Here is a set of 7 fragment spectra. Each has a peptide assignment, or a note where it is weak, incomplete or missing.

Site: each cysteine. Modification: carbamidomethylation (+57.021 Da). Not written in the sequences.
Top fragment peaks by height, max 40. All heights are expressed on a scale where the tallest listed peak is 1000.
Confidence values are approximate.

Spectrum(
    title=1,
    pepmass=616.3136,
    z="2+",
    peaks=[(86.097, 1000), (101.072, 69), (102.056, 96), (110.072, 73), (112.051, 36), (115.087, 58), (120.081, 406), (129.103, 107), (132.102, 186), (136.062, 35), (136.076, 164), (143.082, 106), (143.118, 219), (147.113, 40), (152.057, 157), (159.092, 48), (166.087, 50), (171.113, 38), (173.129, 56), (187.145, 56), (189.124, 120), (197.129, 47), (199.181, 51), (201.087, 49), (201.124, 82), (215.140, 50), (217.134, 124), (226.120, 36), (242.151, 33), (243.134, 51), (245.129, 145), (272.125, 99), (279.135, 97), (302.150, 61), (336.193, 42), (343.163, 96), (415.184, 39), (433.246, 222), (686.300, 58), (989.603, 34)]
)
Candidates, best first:
1) EALDEQLSQAK - strong
Error: +2.8 ppm | Share of listed intensity explained: 38%
Fragment matches:
| m/z | ion |
|---|---|
| 86.097 | L/I immonium |
| 101.072 | Q immonium |
| 102.056 | a1+ |
| 129.103 | y1-H2O+ |
| 147.113 | y1+ |
| 201.087 | b2+ |
| 201.124 | y2-NH3+ |
| 433.246 | y4+ |
| 686.300 | b6+ |

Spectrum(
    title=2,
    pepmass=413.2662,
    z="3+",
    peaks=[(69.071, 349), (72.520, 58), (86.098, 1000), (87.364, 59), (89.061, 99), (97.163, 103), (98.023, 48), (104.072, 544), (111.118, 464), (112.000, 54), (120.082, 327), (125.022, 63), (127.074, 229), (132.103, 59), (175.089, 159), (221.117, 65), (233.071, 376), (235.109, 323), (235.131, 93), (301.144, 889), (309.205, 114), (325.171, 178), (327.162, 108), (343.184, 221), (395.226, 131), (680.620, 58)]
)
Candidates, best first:
1) WRLVPLKLGR - weak
Fragment matches:
| m/z | ion |
|---|---|
| 86.098 | L/I immonium |
| 325.171 | b2-H2O+ |
| 343.184 | b2+ |

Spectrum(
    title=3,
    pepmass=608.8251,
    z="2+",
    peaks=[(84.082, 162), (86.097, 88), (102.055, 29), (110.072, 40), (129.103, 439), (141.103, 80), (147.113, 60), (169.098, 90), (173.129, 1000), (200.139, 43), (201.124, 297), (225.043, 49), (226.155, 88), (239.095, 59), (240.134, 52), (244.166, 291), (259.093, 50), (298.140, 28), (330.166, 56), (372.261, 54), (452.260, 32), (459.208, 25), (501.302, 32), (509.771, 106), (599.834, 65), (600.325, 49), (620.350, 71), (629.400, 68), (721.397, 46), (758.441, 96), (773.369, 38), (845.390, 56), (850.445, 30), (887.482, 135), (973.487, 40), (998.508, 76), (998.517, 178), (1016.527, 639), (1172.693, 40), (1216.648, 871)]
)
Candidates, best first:
1) SIEEEKEKPK - very strong
Error: +0.8 ppm | Share of listed intensity explained: 83%
Fragment matches:
| m/z | ion |
|---|---|
| 84.082 | K-NH3 immonium |
| 86.097 | L/I immonium |
| 102.055 | E immonium |
| 129.103 | y1-H2O+ |
| 147.113 | y1+ |
| 173.129 | a2+ |
| 201.124 | b2+ |
| 226.155 | y2-H2O+ |
| 244.166 | y2+ |
| 259.093 | int(EE) |
| 330.166 | b3+ |
| 372.261 | y3+ |
| 459.208 | b4+ |
| 501.302 | y4+ |
| 629.400 | y5+ |
| 758.441 | y6+ |
| 845.390 | b7+ |
| 887.482 | y7+ |
| 973.487 | b8+ |
| 998.517 | y8-H2O+ |
| 1016.527 | y8+ |
| 1216.648 | parent+ |

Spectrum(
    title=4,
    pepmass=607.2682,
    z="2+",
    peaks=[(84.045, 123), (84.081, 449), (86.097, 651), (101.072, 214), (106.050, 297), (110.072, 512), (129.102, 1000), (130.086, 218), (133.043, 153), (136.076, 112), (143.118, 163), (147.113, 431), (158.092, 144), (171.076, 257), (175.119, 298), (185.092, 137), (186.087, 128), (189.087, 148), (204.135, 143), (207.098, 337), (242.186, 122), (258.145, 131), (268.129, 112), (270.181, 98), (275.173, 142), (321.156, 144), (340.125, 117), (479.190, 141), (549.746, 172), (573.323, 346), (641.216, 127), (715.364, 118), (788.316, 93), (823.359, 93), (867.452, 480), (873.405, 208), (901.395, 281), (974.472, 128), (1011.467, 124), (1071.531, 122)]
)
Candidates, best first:
1) DSHADDPESIK - very strong
Error: -3.3 ppm | Share of listed intensity explained: 46%
Fragment matches:
| m/z | ion |
|---|---|
| 84.045 | E-H2O immonium |
| 84.081 | K-NH3 immonium |
| 86.097 | L/I immonium |
| 110.072 | H immonium |
| 129.102 | y1-H2O+ |
| 130.086 | y1-NH3+ |
| 147.113 | y1+ |
| 242.186 | y2-H2O+ |
| 340.125 | b3+ |
| 573.323 | y5+ |
| 641.216 | b6+ |
| 1011.467 | y9+ |

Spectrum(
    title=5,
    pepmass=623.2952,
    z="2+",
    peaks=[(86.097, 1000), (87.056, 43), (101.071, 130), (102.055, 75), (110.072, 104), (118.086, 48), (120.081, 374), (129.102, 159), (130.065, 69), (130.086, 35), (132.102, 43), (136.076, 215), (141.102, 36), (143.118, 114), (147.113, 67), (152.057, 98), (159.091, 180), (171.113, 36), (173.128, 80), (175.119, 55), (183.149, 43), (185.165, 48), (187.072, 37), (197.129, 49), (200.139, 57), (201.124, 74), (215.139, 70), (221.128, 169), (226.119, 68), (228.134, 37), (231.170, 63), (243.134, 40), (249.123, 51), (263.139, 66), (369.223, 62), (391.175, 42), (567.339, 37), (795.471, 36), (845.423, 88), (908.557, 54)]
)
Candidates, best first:
1) TFESLVDFCK - weak
Fragment matches:
| m/z | ion |
|---|---|
| 86.097 | L/I immonium |
| 102.055 | E immonium |
| 120.081 | F immonium |
| 129.102 | y1-H2O+ |
| 130.086 | y1-NH3+ |
| 147.113 | y1+ |
| 173.128 | int(SL-CO) |
| 201.124 | int(SL) |
| 221.128 | a2+ |
| 249.123 | b2+ |

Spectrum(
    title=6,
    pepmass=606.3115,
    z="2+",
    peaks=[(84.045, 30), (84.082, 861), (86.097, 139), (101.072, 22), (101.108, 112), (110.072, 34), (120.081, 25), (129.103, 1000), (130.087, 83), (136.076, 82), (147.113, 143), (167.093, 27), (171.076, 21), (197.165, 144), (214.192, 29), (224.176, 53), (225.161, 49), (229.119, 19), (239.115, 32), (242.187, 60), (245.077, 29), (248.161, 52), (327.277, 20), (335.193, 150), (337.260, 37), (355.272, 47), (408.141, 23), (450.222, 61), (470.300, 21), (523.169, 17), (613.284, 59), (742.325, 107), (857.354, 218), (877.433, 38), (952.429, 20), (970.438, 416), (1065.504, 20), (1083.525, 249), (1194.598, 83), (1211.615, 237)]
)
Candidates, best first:
1) KLIDEYDSTK - very strong
Error: +0.3 ppm | Share of listed intensity explained: 92%
Fragment matches:
| m/z | ion |
|---|---|
| 84.045 | E-H2O immonium |
| 84.082 | K-NH3 immonium |
| 86.097 | L/I immonium |
| 101.108 | a1+ |
| 129.103 | y1-H2O+ |
| 130.087 | y1-NH3+ |
| 136.076 | Y immonium |
| 147.113 | y1+ |
| 214.192 | a2+ |
| 224.176 | b2-H2O+ |
| 225.161 | b2-NH3+ |
| 229.119 | int(ID) |
| 242.187 | b2+ |
| 245.077 | int(DE) |
| 248.161 | y2+ |
| 327.277 | a3+ |
| 335.193 | y3+ |
| 337.260 | b3-H2O+ |
| 355.272 | b3+ |
| 408.141 | int(DEY) |
| 450.222 | y4+ |
| 470.300 | b4+ |
| 523.169 | int(DEYD) |
| 613.284 | y5+ |
| 742.325 | y6+ |
| 857.354 | y7+ |
| 877.433 | b7+ |
| 952.429 | y8-H2O+ |
| 970.438 | y8+ |
| 1065.504 | b9+ |
| 1083.525 | y9+ |
| 1211.615 | parent+ |

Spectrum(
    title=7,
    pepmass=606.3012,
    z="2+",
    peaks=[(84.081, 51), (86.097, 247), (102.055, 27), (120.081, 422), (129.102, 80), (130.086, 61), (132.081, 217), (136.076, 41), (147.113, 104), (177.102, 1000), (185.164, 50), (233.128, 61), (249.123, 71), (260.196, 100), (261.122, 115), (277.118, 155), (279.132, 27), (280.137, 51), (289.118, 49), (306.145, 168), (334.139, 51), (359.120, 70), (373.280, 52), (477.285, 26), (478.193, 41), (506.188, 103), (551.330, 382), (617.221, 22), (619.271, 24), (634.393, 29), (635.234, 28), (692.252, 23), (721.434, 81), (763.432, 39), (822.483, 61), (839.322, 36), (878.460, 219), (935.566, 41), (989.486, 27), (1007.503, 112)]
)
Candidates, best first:
1) DAFDNELIFK - strong
Error: +0.7 ppm | Share of listed intensity explained: 36%
Fragment matches:
| m/z | ion |
|---|---|
| 84.081 | K-NH3 immonium |
| 86.097 | L/I immonium |
| 102.055 | E immonium |
| 120.081 | F immonium |
| 129.102 | y1-H2O+ |
| 130.086 | y1-NH3+ |
| 147.113 | y1+ |
| 306.145 | a3+ |
| 334.139 | b3+ |
| 359.120 | int(DNE) |
| 506.188 | int(FDNE) |
| 692.252 | b6+ |
| 763.432 | y6+ |
| 878.460 | y7+ |

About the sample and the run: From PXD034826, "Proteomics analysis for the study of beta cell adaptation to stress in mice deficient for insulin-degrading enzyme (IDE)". The sample is from Mus musculus. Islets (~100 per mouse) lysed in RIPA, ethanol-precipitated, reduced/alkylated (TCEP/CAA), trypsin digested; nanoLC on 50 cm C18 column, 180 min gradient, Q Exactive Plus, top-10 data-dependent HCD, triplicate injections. Enzyme: trypsin. Fragments with a clear isotope pattern were recalculated as singly charged ions.